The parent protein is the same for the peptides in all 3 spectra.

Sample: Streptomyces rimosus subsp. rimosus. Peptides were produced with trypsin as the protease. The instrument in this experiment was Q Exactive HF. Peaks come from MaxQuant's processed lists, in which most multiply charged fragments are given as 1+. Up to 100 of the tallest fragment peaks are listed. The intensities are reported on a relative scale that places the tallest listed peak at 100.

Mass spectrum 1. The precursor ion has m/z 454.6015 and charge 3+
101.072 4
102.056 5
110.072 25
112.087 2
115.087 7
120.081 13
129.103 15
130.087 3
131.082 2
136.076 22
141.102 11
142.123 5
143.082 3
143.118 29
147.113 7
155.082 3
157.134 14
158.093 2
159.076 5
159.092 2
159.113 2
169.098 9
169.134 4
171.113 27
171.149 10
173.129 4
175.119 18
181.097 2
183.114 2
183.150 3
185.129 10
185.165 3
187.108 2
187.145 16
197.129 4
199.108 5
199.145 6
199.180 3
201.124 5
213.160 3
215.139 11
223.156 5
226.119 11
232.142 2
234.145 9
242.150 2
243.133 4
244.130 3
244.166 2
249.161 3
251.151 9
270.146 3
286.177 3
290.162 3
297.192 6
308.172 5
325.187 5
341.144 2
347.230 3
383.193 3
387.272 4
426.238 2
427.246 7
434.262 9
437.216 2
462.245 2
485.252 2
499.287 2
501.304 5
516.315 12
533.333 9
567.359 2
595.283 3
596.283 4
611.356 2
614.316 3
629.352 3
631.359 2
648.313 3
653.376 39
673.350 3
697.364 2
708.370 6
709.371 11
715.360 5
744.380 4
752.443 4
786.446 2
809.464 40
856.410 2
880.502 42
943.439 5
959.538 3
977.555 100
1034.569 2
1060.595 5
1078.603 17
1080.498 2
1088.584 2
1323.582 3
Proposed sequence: VAITPAGVHELVR (prob. 0.99)
Ions assigned: immonium E 102.056; immonium H 110.072; immonium R-NH3 112.087; PA-CO internal 141.102; a2 143.118; AI-CO internal 157.134; y1-NH3 158.093; PA internal 169.098; b2 171.113; y1 175.119; TP-H2O internal 181.097; AI internal 185.129; LV-CO internal 185.165; IT-CO internal 187.145; IT-H2O internal 197.129; TP internal 199.108; LV internal 213.160; IT internal 215.139; PAG internal 226.119; EL internal 243.133; TPA internal 270.146; AIT internal 286.177; PAGV internal 325.187; y3 387.272; PAGVH internal 462.245; y4-NH3 499.287; y4 516.315; y5 653.376; y6 752.443; y7 809.464; y8 880.502; y9-H2O 959.538; y9 977.555; y10-H2O 1060.595; y10 1078.603

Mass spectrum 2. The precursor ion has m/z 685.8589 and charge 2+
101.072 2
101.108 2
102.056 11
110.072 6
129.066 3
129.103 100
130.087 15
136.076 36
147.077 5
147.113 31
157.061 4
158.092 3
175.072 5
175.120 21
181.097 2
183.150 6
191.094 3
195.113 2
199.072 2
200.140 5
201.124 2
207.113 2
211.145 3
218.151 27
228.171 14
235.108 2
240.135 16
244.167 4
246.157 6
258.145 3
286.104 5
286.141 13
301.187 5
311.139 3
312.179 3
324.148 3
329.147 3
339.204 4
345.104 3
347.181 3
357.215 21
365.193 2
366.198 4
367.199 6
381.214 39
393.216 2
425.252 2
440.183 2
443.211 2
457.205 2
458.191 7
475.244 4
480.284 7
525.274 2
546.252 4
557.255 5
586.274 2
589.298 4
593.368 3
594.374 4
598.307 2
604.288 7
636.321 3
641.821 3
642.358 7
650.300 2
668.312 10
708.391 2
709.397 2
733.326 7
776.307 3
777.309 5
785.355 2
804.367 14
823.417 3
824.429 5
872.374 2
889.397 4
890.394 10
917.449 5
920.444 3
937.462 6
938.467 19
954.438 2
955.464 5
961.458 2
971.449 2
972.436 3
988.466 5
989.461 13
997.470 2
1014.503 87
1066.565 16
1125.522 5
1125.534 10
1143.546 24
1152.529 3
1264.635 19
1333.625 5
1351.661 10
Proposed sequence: VKEPIAEEYHR (prob. 0.99)
Ions assigned: immonium K 101.108; immonium E 102.056; immonium H 110.072; immonium Y 136.076; y1-NH3 158.092; y1 175.120; b2-NH3 211.145; b2 228.171; y2 312.179; b3-H2O 339.204; b3 357.215; y3 475.244; y4-H2O 586.274; y4 604.288; y10²⁺ 636.321; y5 733.326; y6 804.367; y7 917.449; y8-NH3 997.470; y8 1014.503; y9-H2O 1125.534; y9 1143.546

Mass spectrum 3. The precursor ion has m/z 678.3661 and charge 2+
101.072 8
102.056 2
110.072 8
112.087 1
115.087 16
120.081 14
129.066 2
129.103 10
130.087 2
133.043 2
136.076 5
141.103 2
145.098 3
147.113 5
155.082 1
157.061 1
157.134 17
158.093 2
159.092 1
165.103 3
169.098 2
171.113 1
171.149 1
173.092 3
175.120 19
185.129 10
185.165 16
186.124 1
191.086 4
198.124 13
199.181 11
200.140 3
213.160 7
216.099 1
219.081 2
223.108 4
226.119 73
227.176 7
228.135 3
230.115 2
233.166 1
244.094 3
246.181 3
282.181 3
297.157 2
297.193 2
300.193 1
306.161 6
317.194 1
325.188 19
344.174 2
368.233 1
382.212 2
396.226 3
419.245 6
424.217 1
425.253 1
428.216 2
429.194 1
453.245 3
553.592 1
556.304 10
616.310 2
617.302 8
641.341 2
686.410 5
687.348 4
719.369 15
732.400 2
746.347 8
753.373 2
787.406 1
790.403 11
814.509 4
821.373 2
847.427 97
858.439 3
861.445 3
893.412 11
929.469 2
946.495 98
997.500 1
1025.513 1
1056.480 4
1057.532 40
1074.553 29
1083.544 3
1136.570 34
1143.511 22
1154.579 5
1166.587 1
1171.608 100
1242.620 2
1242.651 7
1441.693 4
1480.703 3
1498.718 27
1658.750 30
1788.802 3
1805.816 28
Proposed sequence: IAPQVGAYHLMR (prob. 0.99)
Ions assigned: immonium Q 101.072; immonium H 110.072; immonium R-NH3 112.087; GA internal 129.066; immonium Y 136.076; AP-CO internal 141.103; a2 157.134; y1-NH3 158.093; AP internal 169.098; y1 175.120; b2 185.129; PQ-CO internal 198.124; QV-CO internal 200.140; PQ internal 226.119; QV internal 228.135; b3 282.181; APQ internal 297.157; y2 306.161; PQV internal 325.188; PQVG internal 382.212; APQV internal 396.226; y3 419.245; y7²⁺ 424.217; PQVGA internal 453.245; y4 556.304; PQVGAY internal 616.310; y5 719.369; y6 790.403; y7 847.427; y8-NH3 929.469; y8 946.495; y9-NH3 1057.532; y9 1074.553; y10-NH3 1154.579; y10 1171.608; y11 1242.651

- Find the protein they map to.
  Alanine dehydrogenase (ald2, A0ABY3Z976).

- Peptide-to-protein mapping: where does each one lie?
  VAITPAGVHELVR (16-28), VKEPIAEEYHR (74-84), IAPQVGAYHLMR (140-151).

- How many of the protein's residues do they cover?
  Coverage 10% (36/371 residues).